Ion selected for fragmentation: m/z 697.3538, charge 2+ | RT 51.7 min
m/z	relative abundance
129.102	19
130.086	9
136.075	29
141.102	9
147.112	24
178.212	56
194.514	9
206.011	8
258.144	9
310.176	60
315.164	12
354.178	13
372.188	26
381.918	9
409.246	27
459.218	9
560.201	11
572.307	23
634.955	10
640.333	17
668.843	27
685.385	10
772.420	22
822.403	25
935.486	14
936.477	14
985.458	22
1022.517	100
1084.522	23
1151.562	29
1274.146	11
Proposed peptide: K[GG]ESYSIYVYK 0.99
Chemical formula: C65H96N14O20; Monoisotopic mass: 1392.6925 Da; Error: +0.4 ppm; Explained intensity: 71%; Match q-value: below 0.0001
Annotation: 129.10 y1-18; 130.09 y1-17; 136.08 Y immonium; 147.11 y1; 310.18 y2; 354.18 b2-18; 372.19 b2; 409.25 y3; 459.22 b3; 572.31 y4; 685.39 y5; 772.42 y6; 822.40 b6; 935.49 y7; 985.46 b7; 1022.52 y8; 1084.52 b8; 1151.56 y9

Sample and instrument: The sample analysed here came from Homo sapiens. The sample: strain: HEK293T; material: cells; genotype: mysterin ATPase mutant (K2426A/K2775A) overexpression; extract: K-ε-GG ubiquitin remnant peptide enrichment. Digestion protease: trypsin. Instrument: Orbitrap Fusion Lumos; fragmentation: HCD.